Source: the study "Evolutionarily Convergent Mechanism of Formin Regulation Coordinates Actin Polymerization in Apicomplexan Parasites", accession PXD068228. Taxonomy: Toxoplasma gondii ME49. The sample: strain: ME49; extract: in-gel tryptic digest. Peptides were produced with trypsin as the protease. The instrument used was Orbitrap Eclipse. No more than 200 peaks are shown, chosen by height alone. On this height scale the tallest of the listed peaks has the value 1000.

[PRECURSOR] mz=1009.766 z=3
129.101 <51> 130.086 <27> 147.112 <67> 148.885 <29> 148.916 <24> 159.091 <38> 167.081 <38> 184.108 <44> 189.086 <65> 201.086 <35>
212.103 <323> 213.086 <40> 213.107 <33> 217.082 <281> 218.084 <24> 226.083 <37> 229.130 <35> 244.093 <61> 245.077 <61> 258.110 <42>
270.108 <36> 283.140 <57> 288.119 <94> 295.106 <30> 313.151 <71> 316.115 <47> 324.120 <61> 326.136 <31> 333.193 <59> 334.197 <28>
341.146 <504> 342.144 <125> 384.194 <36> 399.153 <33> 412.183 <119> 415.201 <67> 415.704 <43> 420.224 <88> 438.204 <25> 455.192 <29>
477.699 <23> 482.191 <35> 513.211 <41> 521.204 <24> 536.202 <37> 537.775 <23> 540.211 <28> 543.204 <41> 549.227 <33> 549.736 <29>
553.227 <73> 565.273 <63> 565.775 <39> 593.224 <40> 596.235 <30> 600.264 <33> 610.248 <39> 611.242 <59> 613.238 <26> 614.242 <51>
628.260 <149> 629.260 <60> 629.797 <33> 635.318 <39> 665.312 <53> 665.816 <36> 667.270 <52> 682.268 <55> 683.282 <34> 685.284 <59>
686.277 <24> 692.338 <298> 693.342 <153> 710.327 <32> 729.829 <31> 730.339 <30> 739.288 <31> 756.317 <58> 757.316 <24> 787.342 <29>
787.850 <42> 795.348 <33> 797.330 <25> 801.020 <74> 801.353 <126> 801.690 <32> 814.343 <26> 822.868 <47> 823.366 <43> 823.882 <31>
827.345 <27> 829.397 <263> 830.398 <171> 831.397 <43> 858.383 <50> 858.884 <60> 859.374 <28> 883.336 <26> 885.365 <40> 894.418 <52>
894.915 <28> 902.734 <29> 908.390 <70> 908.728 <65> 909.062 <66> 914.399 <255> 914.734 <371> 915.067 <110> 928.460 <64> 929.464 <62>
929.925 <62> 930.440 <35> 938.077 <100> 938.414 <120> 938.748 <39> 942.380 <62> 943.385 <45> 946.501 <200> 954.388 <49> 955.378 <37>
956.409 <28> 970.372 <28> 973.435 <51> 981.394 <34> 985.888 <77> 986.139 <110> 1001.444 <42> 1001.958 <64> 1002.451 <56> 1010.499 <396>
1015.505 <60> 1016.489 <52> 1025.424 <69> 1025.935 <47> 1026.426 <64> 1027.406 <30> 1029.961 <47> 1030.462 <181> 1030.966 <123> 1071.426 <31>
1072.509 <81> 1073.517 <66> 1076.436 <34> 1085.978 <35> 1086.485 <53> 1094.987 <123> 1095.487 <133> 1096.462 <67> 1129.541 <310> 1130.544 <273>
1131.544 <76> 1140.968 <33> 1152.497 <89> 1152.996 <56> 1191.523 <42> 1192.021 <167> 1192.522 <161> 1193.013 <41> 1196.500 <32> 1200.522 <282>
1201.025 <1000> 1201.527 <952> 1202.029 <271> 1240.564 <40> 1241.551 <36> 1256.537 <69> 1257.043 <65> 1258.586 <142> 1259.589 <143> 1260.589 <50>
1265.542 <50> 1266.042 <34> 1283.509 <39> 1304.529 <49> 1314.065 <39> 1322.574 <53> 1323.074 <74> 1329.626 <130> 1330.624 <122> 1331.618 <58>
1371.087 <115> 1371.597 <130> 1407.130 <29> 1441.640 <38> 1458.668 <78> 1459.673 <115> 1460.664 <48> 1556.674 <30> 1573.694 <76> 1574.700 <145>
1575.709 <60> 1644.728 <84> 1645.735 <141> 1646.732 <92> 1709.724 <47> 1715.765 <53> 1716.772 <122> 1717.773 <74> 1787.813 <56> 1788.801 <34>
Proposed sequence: SEAPNEPDEGGSAAAADEAEGGSVHGSQSWK (confident, 99%)
Intensity explained: 46%
Bonds covered: 21 of 30
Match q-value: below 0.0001
Neutral mass: 3026.276 Da
Annotation: 341.146 -> int(PNE), 1129.541 -> y11, 692.338 -> y6, 1200.522 -> y25(2+), 217.082 -> b2, 1130.544 -> y11 M+1, 829.397 -> y7, 830.398 -> y7 M+1, 1192.021 -> y25-NH3(2+), 1192.522 -> y25-NH3(2+) M+1, 693.342 -> y6 M+1, 628.260 -> b6, 1574.700 -> y15 M+1, 1259.589 -> y12 M+1, 1258.586 -> y12, 1645.735 -> y16 M+1, 1329.626 -> y13, 1330.624 -> y13 M+1, 412.183 -> int(EAPN), 1459.673 -> y14 M+1, 288.119 -> b3, 1646.732 -> y16 M+2, 420.224 -> y3, 1644.728 -> y16, 1072.509 -> y10, 1458.668 -> y14, 1573.694 -> y15, 1131.544 -> y11 M+2, 553.227 -> int(PNEPD), 1256.537 -> y26-NH3(2+), 147.112 -> y1, 415.201 -> y7(2+), 1073.517 -> y10 M+1, 1257.043 -> y26-NH3(2+) M+1, 189.086 -> a2, 928.460 -> y8, 565.273 -> y11(2+), 929.464 -> y8 M+1, 244.093 -> int(EGG), 858.884 -> y17(2+) M+1, 629.260 -> b6 M+1, 1575.709 -> y15 M+2, 1015.505 -> y9, 611.242 -> b6-NH3, 333.193 -> y2, 1331.618 -> y13 M+2, 283.140 -> int(APN), 682.268 -> int(PNEPDE), 1715.765 -> y17, 1086.485 -> y23-NH3(2+) M+1, 665.312 -> y13(2+), 129.101 -> y1-H2O, 1260.589 -> y12 M+2, 858.383 -> y17(2+), 1304.529 -> b28(2+), 1460.664 -> y14 M+2, 1029.961 -> y22(2+), 316.115 -> int(ADE), 822.868 -> y16(2+), 415.704 -> y7(2+) M+1, 823.366 -> y16(2+) M+1, 831.397 -> y7 M+2, 258.110 -> int(AAD), 787.850 -> y15(2+) M+1, 1191.523 -> y25-H2O(2+), 1001.444 -> y21(2+), 543.204 -> int(PDEGGS), 1193.013 -> y25-NH3(2+) M+2, 1240.564 -> y12-H2O, 635.318 -> y5, 565.775 -> y11(2+) M+1, 610.248 -> b6-H2O, 159.091 -> imm(W), 1441.640 -> y14-NH3, 226.083 -> int(EGG-H2O), 1241.551 -> y12-NH3, 270.108 -> b3-H2O, 665.816 -> y13(2+) M+1, 482.191 -> b5-NH3, 1085.978 -> y23-NH3(2+), 629.797 -> y12(2+), 399.153 -> int(PDEG), 600.264 -> a6, 729.829 -> y14(2+), 1556.674 -> y15-NH3, 787.342 -> y15(2+), 334.197 -> y2 M+1, 130.086 -> y1-NH3, 814.343 -> y16-NH3(2+), 218.084 -> b2 M+1